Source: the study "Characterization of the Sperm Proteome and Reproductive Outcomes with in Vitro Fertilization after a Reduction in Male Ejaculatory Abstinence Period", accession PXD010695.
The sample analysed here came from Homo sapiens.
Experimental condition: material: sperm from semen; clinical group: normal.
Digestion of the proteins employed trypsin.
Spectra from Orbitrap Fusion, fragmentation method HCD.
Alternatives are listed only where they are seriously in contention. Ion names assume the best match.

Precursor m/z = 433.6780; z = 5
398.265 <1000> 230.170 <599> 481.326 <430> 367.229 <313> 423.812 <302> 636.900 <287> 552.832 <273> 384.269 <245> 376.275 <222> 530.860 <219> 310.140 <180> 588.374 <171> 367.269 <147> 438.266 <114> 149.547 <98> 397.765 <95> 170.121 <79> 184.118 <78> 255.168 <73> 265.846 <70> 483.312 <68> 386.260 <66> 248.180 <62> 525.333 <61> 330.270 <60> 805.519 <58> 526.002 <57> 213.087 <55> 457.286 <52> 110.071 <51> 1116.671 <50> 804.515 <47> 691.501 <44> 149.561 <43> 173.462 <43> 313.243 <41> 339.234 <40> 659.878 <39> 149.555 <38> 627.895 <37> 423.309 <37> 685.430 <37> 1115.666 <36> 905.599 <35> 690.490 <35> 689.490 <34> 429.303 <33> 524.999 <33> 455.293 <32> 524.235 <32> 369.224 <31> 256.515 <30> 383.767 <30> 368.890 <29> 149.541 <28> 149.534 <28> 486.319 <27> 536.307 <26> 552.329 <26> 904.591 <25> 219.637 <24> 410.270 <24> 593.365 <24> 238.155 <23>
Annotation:
y(1) +K[TMT6plex]: 376.28
y(2)(2+) +K[TMT6plex]: 367.27
y(3)(2+) +L: 423.81
y(4)(2+) +D: 481.33
y(5)(2+) +V: 530.86
y(6)(2+) +D: 588.37
y(7)(2+) +P: 636.90
y(8)(2+) +P: 685.43
y(8)(3+): 457.29
b(1) +[TMT6plex]-H: 367.23
b(1)(2+): 184.12
b(2) +A: 438.27
b(2)(2+): 219.64
b(3)(2+) +K[TMT6plex]: 398.27
b(3)(3+): 265.85
b(6)(2+) +PPD: 552.83
b(6)(3+): 368.89
b(8)(2+) +VD: 659.88
y(7)-18(2+): 627.90
b(7)-18(2+): 593.37
a(1): 339.23
a(2): 410.27
int(PD): 213.09
int(PPD): 310.14
int(AK[TMT6plex]): 429.30
int(PPDVD): 524.24
Imm-H: 110.07
tag ion: 230.17
b(6)(3+)+i: 369.22
Assignment: [TMT6plex]-HAK[TMT6plex]PPDVDLK[TMT6plex]K[TMT6plex] - 0.99
Mods: a TMT 6/10/11-plex tag on the N-terminus, a TMT 6/10/11-plex tag on K3, a TMT 6/10/11-plex tag on K10 and a TMT 6/10/11-plex tag on K11
Calculated mass: 2163.3551 Da
Explained intensity: 73%
Bonds covered: 10 of 10
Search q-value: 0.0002
Protein: Calmegin (CLGN, O14967)
Taxon: Homo sapiens
Neutral mass: 2163.354 Da